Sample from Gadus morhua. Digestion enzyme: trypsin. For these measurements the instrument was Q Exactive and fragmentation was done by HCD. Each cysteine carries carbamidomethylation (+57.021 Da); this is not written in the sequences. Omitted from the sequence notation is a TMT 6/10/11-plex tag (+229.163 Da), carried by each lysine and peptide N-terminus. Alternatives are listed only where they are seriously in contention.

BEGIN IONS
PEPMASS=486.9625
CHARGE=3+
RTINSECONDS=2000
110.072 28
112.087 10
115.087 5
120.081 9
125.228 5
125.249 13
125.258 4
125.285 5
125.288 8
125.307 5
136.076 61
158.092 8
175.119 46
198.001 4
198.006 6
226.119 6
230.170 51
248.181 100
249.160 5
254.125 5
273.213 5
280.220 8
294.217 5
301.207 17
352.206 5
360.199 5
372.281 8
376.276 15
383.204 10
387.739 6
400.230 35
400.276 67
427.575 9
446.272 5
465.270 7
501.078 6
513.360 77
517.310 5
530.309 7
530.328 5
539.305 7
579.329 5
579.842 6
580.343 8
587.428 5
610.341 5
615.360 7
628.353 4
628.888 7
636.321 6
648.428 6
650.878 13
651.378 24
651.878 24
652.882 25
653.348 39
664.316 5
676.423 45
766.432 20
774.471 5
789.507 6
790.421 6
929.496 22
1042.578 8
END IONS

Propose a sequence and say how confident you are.
#1 AVIYINRPQR, probability 99%

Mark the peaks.
112.087: immonium R-NH3 | 136.076: immonium Y | 158.092: y1-NH3 | 175.119: y1 | 226.119: int(PQ) | 230.170: whole tag | 273.213: a1 | 301.207: b1 | 372.281: a2 | 383.204: y3-NH3 | 400.230: y3 | 400.276: b2 | 513.360: b3 | 530.309: y8^2+ | 530.328: b7^2+ | 539.305: y4-NH3 | 579.842: y9^2+ | 648.428: a4 | 653.348: y5-NH3 | 676.423: b4 | 766.432: y6-NH3 | 789.507: b5 | 929.496: y7-NH3 | 1042.578: y8-NH3

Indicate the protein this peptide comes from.
Cystatin fetuin-B-type domain-containing protein (fetub, A0A8C5CSQ7), residues 116 to 125.

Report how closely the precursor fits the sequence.
Referenced to the computed m/z of 486.9629, the error is -0.9 ppm.

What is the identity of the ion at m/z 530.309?
The ion y8^2+ gives the peak at m/z 530.309; it corresponds to the last 8 residues (IYINRPQR), charge 2+.